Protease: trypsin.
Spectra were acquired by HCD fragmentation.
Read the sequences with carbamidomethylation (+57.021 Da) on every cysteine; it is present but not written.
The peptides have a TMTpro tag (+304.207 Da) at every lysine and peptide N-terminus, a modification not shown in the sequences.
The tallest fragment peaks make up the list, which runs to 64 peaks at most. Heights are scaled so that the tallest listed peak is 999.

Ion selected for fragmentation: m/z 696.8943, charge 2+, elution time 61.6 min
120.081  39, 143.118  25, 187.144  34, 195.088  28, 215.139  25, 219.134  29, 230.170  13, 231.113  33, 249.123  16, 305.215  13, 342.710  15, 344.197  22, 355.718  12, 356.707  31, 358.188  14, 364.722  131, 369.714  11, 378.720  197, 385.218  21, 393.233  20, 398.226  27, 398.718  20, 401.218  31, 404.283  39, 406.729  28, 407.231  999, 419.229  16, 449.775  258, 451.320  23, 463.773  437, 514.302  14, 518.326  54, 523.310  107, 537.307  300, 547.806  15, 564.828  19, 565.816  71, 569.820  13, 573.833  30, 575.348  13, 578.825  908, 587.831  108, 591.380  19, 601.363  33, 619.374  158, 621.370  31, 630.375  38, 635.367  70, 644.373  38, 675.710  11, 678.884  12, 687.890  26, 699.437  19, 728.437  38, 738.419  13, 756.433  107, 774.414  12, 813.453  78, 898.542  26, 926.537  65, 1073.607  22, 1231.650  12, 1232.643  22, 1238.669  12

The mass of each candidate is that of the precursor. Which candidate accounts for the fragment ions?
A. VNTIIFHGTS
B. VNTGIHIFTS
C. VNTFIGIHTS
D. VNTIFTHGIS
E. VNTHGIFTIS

Best fit: E

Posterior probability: 0.99
Annotated peaks: 407.231 b5^2; 578.825 b8-18^2; 463.773 b6^2; 537.307 b7^2; 619.374 b3; 587.831 b8^2; 756.433 b4; 813.453 b5; 635.367 b9-18^2; 926.537 b6; 518.326 b2; 120.081 F immonium; 404.283 b1; 644.373 b9^2; 728.437 a4; 187.144 int TI-28; 601.363 b3-18; 231.113 int FT-18; 219.134 y2; 195.088 int HG; 398.226 b5-18^2; 898.542 a6; 687.890 parent-18^2; 215.139 int TI; 1073.607 b7; 398.718 b5-17^2; 591.380 a3; 249.123 int FT; 419.229 int GIFT; 738.419 b4-18; 305.215 cleaved tag; 774.414 y7